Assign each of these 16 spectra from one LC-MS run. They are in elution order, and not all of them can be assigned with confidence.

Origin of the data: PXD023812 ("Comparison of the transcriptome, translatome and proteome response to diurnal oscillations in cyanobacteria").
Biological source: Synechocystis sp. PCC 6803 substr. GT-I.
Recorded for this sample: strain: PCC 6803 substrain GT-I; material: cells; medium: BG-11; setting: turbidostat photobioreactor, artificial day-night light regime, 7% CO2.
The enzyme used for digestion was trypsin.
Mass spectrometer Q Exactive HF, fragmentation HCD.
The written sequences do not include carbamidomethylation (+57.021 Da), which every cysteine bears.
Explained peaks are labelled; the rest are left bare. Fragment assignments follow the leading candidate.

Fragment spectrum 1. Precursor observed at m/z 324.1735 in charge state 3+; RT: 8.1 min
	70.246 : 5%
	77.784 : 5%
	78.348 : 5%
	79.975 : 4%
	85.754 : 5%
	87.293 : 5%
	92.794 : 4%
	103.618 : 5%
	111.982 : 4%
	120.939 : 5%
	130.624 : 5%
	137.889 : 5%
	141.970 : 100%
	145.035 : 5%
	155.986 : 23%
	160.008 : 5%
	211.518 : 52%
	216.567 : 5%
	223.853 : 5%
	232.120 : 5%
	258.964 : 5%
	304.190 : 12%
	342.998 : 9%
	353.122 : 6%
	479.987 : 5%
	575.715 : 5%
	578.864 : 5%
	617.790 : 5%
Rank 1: unassigned

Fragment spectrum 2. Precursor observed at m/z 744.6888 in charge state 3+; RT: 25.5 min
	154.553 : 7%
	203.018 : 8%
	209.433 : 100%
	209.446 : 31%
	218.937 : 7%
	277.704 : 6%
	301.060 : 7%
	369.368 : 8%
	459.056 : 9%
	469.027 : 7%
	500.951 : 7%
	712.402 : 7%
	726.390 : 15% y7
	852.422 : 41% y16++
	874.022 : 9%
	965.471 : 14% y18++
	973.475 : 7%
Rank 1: STNPEPSPEIESHTPAPASQR (low)

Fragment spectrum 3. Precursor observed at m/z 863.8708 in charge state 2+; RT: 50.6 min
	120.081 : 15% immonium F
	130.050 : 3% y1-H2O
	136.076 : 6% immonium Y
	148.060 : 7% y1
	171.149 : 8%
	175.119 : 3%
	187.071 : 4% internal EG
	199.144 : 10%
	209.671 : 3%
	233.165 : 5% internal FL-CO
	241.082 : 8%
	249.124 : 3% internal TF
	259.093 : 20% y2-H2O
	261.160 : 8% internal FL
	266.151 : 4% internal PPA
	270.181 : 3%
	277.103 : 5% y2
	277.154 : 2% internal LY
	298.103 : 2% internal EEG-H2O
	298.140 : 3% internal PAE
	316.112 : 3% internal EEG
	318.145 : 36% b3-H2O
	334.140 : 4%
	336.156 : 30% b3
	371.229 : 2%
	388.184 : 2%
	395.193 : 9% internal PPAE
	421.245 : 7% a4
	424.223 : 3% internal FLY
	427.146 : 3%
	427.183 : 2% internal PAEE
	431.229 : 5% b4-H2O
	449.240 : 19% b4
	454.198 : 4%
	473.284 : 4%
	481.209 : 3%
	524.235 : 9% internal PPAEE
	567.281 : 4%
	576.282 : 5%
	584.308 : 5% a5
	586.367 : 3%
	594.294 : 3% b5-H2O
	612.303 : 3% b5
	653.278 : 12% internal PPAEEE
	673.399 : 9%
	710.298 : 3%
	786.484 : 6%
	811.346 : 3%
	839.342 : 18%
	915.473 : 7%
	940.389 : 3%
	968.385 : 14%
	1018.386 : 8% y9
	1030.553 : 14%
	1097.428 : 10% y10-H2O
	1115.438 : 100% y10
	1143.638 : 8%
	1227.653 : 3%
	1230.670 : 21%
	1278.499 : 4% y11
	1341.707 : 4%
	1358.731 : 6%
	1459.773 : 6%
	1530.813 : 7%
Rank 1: STFLYPPAEEEGEEE (fairly high)

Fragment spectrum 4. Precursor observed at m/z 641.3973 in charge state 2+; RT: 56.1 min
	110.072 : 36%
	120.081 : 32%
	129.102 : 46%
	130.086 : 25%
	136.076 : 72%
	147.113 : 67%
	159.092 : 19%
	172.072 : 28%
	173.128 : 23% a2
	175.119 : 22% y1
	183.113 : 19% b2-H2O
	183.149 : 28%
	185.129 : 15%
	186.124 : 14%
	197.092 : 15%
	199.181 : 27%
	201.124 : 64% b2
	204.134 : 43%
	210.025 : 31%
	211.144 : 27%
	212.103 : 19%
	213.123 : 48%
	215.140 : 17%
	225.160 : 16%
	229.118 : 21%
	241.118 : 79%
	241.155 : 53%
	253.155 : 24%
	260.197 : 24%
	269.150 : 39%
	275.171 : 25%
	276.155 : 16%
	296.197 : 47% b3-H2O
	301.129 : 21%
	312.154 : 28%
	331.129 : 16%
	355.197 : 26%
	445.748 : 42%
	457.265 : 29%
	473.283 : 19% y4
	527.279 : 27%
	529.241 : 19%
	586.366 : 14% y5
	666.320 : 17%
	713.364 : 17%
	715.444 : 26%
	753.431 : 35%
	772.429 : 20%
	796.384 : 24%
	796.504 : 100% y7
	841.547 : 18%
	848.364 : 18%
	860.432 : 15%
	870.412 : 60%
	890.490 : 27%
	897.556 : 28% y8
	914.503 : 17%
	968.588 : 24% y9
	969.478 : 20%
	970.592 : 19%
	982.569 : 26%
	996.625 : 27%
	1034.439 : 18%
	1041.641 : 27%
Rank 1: ISLATPILANLR (high)

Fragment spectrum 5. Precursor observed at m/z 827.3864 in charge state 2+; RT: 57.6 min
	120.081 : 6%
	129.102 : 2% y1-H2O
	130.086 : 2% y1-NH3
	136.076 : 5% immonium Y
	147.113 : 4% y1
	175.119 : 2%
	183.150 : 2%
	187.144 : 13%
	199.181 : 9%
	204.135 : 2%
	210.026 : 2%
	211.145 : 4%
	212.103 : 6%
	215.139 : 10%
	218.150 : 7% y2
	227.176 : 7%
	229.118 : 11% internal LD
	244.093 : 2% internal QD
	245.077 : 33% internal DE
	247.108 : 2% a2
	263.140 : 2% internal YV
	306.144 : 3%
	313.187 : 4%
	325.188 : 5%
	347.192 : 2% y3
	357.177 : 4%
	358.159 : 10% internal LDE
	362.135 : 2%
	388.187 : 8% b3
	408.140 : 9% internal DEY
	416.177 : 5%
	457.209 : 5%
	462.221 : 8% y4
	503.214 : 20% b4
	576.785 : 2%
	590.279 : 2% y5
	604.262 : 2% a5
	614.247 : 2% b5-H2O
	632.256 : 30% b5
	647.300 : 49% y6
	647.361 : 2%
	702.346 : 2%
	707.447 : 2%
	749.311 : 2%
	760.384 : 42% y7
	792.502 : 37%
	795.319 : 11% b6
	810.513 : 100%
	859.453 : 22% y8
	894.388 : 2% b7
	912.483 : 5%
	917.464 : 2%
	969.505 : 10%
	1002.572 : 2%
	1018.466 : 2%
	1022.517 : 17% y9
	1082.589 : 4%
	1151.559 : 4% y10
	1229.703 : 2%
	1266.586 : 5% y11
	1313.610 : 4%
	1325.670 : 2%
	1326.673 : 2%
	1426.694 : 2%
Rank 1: [Gln->pyro-Glu]-QYLDEYVIGQDEAK (high)
Likely interfering peptide: TILDQLGPIYTAYGK, 2+, precursor 826.95. Ions: y2 204.135, b2 215.139, y6 702.346, y8 912.483, y9 969.505, y10 1082.589, y12 1325.670

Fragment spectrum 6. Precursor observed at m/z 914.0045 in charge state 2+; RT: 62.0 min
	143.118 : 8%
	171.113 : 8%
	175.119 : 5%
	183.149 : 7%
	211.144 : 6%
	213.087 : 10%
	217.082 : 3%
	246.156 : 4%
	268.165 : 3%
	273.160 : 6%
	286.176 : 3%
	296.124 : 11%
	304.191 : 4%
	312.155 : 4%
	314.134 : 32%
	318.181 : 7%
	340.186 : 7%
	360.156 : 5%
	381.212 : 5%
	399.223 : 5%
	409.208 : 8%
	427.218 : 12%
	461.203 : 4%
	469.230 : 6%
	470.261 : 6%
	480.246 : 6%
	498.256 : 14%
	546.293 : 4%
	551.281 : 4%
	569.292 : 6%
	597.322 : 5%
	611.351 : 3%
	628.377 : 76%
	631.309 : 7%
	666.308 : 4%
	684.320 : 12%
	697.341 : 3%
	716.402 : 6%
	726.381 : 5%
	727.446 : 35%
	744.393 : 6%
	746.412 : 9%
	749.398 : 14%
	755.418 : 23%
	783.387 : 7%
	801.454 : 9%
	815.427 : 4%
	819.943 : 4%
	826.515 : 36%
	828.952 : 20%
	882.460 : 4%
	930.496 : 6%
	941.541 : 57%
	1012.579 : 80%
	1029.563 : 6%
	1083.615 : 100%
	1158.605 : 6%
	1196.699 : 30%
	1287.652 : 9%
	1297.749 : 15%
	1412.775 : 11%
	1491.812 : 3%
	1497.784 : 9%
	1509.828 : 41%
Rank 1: no peptide assigned

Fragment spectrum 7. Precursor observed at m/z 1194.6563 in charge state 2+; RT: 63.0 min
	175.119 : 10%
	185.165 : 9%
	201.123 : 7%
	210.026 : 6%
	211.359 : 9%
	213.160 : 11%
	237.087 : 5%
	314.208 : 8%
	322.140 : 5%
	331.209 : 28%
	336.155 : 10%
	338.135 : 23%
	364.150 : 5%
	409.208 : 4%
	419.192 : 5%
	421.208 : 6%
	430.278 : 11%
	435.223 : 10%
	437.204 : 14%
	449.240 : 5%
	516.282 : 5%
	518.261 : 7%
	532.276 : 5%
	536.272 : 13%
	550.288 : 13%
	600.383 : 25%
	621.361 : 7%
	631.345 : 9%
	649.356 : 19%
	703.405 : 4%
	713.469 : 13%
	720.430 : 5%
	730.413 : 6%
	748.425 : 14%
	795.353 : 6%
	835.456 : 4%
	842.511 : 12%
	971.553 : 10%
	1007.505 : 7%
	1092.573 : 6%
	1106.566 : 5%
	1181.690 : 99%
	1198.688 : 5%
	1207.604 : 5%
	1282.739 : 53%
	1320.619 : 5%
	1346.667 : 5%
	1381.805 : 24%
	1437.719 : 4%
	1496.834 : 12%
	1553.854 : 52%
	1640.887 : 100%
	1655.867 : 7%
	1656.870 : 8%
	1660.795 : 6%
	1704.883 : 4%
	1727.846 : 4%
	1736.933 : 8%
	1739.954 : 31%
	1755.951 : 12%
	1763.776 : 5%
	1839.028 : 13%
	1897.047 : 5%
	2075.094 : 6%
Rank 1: unknown

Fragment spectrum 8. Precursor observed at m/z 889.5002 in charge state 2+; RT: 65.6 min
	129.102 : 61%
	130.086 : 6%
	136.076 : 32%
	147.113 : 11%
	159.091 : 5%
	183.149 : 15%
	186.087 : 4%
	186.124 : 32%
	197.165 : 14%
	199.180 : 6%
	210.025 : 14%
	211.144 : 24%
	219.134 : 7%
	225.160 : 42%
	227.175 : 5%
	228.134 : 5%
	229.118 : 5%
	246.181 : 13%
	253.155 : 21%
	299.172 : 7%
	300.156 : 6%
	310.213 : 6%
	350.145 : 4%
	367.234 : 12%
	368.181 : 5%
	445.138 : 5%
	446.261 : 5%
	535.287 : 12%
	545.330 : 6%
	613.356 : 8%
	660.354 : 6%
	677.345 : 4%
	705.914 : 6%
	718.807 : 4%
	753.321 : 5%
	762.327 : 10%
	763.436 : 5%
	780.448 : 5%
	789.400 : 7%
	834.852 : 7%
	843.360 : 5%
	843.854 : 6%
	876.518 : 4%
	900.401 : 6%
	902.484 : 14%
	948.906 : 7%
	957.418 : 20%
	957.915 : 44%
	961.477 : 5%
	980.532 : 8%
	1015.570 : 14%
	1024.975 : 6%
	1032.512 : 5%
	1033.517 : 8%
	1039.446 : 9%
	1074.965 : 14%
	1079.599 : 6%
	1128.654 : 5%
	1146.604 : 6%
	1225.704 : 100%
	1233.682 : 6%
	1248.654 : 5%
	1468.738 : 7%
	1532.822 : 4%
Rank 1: no peptide assigned

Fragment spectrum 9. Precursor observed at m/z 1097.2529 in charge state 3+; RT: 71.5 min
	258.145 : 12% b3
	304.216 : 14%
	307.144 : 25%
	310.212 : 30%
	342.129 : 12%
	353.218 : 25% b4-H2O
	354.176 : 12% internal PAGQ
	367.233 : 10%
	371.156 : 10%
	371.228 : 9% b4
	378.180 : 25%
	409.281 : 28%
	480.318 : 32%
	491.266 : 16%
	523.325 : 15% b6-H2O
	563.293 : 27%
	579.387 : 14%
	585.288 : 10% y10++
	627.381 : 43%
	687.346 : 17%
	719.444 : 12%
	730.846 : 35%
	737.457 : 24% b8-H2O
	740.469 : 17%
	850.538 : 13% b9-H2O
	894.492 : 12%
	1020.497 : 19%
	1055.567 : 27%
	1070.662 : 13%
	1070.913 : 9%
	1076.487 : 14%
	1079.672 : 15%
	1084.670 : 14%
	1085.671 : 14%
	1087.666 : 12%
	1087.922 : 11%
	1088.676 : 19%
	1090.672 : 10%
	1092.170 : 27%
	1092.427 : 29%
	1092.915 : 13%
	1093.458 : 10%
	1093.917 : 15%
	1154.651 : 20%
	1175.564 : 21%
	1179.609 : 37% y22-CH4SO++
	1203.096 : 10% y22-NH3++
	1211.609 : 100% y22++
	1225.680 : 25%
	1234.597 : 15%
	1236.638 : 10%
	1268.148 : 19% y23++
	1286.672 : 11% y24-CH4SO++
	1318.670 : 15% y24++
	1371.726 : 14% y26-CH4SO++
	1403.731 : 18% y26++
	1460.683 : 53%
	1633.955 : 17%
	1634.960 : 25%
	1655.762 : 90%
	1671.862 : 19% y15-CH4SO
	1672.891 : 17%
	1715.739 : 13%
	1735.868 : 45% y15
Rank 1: GLSILGLTLPAGQSFVPELNLEM[Oxidation]LRDYAGAK (fairly high)

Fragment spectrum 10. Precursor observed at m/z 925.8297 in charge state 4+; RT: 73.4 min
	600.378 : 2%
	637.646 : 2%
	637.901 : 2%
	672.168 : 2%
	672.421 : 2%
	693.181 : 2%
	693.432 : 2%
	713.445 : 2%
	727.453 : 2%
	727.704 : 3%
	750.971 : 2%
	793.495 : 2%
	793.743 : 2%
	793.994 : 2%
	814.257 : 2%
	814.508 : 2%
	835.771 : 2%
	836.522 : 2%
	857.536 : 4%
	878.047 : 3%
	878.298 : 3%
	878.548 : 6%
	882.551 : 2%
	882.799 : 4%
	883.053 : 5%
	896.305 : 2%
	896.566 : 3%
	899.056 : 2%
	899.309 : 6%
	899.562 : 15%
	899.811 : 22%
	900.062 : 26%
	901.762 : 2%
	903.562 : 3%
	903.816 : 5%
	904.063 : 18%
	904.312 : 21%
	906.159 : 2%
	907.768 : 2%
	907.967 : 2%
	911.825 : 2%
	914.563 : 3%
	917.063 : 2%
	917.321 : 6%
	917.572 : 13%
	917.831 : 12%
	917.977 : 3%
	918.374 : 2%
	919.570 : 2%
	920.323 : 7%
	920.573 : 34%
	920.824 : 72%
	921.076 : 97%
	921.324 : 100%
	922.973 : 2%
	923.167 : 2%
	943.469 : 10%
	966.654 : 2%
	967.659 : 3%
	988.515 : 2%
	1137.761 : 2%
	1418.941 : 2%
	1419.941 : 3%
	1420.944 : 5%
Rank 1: no peptide assigned

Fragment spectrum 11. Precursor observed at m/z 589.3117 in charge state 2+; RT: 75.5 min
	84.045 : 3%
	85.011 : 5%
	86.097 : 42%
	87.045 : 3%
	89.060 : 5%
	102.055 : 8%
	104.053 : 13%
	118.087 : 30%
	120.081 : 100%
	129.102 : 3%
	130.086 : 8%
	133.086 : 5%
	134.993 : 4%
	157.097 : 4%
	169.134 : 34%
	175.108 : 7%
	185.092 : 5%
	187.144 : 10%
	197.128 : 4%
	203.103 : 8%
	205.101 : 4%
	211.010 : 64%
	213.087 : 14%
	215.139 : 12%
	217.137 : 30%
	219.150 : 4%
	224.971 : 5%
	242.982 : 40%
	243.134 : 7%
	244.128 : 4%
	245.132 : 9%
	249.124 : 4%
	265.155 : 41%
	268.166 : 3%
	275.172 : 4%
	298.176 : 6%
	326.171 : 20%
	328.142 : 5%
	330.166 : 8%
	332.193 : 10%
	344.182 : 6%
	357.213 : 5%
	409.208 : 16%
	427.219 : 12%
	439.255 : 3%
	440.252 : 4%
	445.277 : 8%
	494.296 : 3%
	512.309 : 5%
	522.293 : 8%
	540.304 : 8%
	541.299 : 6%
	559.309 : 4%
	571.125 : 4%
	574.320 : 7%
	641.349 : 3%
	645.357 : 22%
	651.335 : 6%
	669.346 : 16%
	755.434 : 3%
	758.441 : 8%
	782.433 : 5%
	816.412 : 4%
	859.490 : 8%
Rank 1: unassigned

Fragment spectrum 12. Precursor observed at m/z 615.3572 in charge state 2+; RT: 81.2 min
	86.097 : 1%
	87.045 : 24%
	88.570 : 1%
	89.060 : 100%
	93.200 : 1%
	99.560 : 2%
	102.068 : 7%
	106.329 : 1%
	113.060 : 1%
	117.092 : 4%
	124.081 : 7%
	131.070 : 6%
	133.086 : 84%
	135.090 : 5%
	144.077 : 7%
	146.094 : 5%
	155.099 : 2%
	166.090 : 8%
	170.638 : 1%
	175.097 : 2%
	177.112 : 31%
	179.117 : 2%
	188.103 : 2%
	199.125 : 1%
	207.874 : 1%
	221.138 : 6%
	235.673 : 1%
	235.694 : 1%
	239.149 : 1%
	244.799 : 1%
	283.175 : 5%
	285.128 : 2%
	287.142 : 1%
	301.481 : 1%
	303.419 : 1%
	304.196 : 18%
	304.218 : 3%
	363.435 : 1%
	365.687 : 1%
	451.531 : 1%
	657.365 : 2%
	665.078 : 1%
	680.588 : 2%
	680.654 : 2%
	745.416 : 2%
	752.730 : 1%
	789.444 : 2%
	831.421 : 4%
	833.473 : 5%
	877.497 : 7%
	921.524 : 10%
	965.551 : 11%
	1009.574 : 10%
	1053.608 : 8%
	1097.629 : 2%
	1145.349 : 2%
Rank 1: no peptide assigned

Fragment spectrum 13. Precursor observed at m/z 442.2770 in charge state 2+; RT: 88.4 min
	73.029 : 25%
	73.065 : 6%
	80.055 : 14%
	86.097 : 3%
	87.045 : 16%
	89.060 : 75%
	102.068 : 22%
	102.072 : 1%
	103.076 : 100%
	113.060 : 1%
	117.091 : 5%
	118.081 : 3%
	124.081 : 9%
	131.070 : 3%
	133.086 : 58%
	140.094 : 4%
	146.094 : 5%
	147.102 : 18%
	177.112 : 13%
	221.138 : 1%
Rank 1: unidentified

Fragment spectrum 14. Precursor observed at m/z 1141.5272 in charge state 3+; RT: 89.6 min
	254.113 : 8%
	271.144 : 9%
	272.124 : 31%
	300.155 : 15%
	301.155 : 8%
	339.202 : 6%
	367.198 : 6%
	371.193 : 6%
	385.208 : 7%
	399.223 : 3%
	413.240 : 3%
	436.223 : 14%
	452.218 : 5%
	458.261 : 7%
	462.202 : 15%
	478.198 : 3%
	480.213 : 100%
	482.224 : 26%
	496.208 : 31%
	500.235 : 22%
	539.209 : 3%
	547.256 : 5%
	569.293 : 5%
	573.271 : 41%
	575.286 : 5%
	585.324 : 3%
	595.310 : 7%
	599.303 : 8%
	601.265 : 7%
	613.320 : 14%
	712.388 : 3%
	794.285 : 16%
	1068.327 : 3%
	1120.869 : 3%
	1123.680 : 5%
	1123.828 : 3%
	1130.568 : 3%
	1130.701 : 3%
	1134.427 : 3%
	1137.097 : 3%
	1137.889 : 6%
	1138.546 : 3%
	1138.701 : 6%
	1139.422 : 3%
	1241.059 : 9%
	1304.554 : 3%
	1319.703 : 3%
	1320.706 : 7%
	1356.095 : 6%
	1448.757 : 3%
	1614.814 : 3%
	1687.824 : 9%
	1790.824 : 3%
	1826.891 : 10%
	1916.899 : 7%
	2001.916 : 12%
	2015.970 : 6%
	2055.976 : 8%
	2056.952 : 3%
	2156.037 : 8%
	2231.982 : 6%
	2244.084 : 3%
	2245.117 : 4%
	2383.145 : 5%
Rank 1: unassigned

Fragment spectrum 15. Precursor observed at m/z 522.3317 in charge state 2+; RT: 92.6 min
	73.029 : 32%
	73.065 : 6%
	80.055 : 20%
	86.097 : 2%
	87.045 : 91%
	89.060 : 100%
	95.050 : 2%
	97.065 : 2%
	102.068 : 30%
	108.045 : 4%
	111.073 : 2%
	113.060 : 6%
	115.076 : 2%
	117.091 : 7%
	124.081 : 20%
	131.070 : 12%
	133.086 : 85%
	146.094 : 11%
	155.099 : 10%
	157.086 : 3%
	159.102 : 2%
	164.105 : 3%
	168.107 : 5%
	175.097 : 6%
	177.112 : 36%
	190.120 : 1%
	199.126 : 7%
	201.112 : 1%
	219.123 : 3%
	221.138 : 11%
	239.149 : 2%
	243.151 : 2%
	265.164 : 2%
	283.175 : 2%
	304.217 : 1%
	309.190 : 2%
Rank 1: no confident match

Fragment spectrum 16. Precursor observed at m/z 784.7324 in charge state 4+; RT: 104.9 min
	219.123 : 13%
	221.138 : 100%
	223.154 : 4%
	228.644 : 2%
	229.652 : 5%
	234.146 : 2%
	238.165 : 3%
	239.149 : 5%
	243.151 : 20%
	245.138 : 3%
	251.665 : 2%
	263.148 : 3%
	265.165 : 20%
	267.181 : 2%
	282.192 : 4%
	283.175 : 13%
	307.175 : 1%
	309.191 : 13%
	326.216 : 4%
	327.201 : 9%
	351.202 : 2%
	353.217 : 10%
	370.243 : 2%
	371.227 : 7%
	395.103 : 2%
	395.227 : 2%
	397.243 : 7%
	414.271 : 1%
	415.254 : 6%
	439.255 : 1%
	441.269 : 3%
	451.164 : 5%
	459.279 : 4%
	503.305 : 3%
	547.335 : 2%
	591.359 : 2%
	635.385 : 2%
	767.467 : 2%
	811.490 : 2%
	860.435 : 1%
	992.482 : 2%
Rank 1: unassigned